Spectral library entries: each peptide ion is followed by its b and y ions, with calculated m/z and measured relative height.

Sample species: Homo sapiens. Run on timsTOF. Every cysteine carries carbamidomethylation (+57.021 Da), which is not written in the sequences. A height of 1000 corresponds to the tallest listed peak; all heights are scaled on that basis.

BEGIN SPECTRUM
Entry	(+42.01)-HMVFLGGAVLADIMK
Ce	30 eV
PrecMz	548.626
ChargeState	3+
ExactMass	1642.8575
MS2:
[278.153]=523 <y2>
[311.117]=290 <b2>
[391.237]=164 <y3>
[410.186]=463 <b3>
[557.254]=435 <b4>
[577.301]=691 <y5>
[670.338]=411 <b5>
[690.385]=1000 <y6>
[727.360]=458 <b6>
[784.381]=467 <b7>
[789.454]=458 <y7>
[855.418]=262 <b8>
[860.491]=336 <y8>
[917.512]=210 <y9>
[954.487]=164 <b9>
[974.534]=131 <y10>
[1067.571]=173 <b10>
END SPECTRUM

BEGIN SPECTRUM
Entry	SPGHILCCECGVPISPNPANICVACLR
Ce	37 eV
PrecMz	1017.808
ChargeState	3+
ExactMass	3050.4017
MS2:
[519.271]=549 <y4>
[587.297]=1000 <y10++>
[605.341]=465 <b6>
[618.339]=278 <y5>
[636.252]=375 <b11++>
[685.786]=611 <b12++>
[692.845]=660 <y12++>
[734.312]=479 <b13++>
[736.361]=743 <y13++>
[765.371]=382 <b7>
[778.370]=472 <y6>
[834.371]=750 <b15++>
[841.429]=986 <y15++>
[891.454]=340 <y7>
[939.918]=417 <b17++>
[1005.497]=417 <y8>
[1023.963]=521 <b19++>
[1080.985]=396 <b20++>
[1137.527]=333 <b21++>
[1144.026]=306 <y20++>
[1173.587]=479 <y10>
[1267.076]=479 <b23++>
[1271.497]=333 <b11>
[1287.630]=257 <y11>
[1370.565]=396 <b12>
[1384.682]=625 <y12>
[1471.714]=292 <y13>
[1580.702]=361 <b14>
[1584.798]=333 <y14>
END SPECTRUM

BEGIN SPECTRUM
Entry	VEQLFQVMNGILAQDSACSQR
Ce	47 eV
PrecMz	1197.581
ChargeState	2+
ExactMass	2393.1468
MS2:
[303.178]=417 <y2>
[390.210]=417 <y3>
[470.261]=1000 <b4>
[550.240]=583 <y4>
[617.329]=469 <b5>
[621.277]=487 <y5>
[708.309]=852 <y6>
[745.388]=452 <b6>
[823.336]=383 <y7>
[844.456]=591 <b7>
[951.395]=304 <y8>
[975.497]=365 <b8>
[1022.432]=565 <y9>
[1089.540]=565 <b9>
[1135.516]=287 <y10>
[1146.561]=487 <b10>
[1248.600]=235 <y11>
[1259.645]=356 <b11>
[1372.729]=304 <b12>
[1419.665]=730 <y13>
[1443.766]=687 <b13>
[1550.705]=687 <y14>
END SPECTRUM

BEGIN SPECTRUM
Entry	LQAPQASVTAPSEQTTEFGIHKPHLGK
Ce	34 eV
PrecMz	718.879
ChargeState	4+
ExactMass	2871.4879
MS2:
[493.798]=1000 <y9++>
[538.298]=485 <b5>
[551.330]=560 <y5>
[696.367]=396 <b7>
[795.436]=433 <b8>
[816.484]=716 <y7>
[896.484]=522 <b9>
[904.968]=515 <y16++>
[953.495]=582 <y17++>
[986.589]=933 <y9>
[989.013]=642 <y18++>
[1039.537]=880 <y19++>
[1132.587]=575 <y21++>
[1133.658]=396 <y10>
END SPECTRUM

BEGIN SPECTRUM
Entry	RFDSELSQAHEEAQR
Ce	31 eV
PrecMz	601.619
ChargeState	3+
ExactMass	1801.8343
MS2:
[303.178]=545 <y2>
[374.215]=611 <y3>
[374.685]=653 <b6++>
[385.183]=341 <y6++>
[418.201]=701 <b7++>
[419.204]=749 <b3>
[420.702]=743 <y7++>
[482.230]=767 <b8++>
[484.731]=545 <y8++>
[503.257]=515 <y4>
[506.236]=347 <b4>
[517.749]=743 <b9++>
[528.247]=425 <y9++>
[584.789]=701 <y10++>
[586.278]=551 <b10++>
[632.300]=1000 <y5>
[635.278]=533 <b5>
[650.799]=898 <b11++>
[692.826]=443 <y12++>
[715.321]=850 <b12++>
[748.362]=234 <b6>
[750.340]=521 <y13++>
[750.839]=701 <b13++>
[769.359]=455 <y6>
[814.869]=695 <b14++>
[823.874]=503 <y14++>
[835.394]=587 <b7>
[840.396]=916 <y7>
[963.453]=461 <b8>
[968.454]=455 <y8>
[1034.490]=275 <b9>
[1055.486]=353 <y9>
END SPECTRUM

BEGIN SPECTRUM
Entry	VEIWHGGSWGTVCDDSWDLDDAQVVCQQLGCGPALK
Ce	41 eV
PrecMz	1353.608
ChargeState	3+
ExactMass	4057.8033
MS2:
[485.308]=752 <y5>
[616.300]=453 <y11++>
[702.360]=556 <y7>
[779.383]=667 <b7>
[779.397]=1000 <y14++>
[815.444]=556 <y8>
[986.485]=795 <y18++>
[1158.487]=837 <b20++>
[1238.068]=530 <y22++>
[1309.632]=325 <b12>
[1315.548]=436 <b23++>
[1330.661]=880 <y12>
[1365.082]=778 <b24++>
[1414.616]=316 <b25++>
END SPECTRUM

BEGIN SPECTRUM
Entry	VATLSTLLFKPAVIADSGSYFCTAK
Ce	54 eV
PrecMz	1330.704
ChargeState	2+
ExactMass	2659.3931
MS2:
[626.297]=659 <y5>
[686.408]=330 <b7>
[799.492]=505 <b8>
[946.561]=1000 <b9>
[1206.510]=868 <y11>
END SPECTRUM

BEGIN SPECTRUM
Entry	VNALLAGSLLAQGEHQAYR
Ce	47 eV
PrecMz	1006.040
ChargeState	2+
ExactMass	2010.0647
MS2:
[285.156]=1000 <b3>
[338.182]=646 <y2>
[398.240]=698 <b4>
[409.219]=724 <y3>
[537.278]=448 <y4>
[582.361]=974 <b6>
[726.414]=776 <b8>
[860.401]=440 <y7>
[952.583]=241 <b10>
[1023.620]=500 <b11>
[1059.497]=405 <y9>
[1285.665]=396 <y11>
[1429.718]=517 <y13>
END SPECTRUM

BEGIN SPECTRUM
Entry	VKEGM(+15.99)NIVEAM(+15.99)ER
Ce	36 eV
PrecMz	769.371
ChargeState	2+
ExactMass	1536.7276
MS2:
[357.213]=240 <b3>
[414.235]=694 <b4>
[522.234]=1000 <y4>
[651.277]=587 <y5>
[675.313]=314 <b6>
[750.345]=347 <y6>
[788.397]=570 <b7>
[863.429]=554 <y7>
[887.466]=380 <b8>
[977.472]=339 <y8>
[1124.507]=488 <y9>
[1181.529]=570 <y10>
[1310.572]=347 <y11>
END SPECTRUM

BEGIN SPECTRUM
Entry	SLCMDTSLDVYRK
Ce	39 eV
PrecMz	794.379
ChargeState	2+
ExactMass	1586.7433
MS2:
[303.214]=942 <y2>
[361.154]=721 <b3>
[466.277]=394 <y3>
[565.346]=320 <y4>
[607.221]=738 <b5>
[680.373]=1000 <y5>
[708.269]=410 <b6>
[793.457]=344 <y6>
[880.489]=410 <y7>
[908.385]=443 <b8>
[981.536]=459 <y8>
[1096.563]=377 <y9>
[1227.604]=787 <y10>
[1387.634]=328 <y11>
END SPECTRUM

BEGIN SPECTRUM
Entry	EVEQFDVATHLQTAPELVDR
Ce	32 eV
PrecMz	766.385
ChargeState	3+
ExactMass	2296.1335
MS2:
[229.118]=456 <b2>
[290.146]=519 <y2>
[358.161]=464 <b3>
[364.701]=629 <y6++>
[400.219]=599 <y7++>
[486.219]=186 <b4>
[514.772]=511 <y9++>
[639.844]=291 <y11++>
[690.367]=460 <y12++>
[699.338]=451 <b12++>
[725.886]=266 <y13++>
[728.394]=350 <y6>
[748.315]=169 <b6>
[749.862]=392 <b13++>
[775.420]=422 <y14++>
[832.934]=958 <y15++>
[833.907]=359 <b15++>
[847.383]=262 <b7>
[900.479]=249 <y8>
[906.468]=1000 <y16++>
[918.420]=245 <b8>
[970.497]=506 <y17++>
[1028.537]=312 <y9>
[1035.019]=316 <y18++>
END SPECTRUM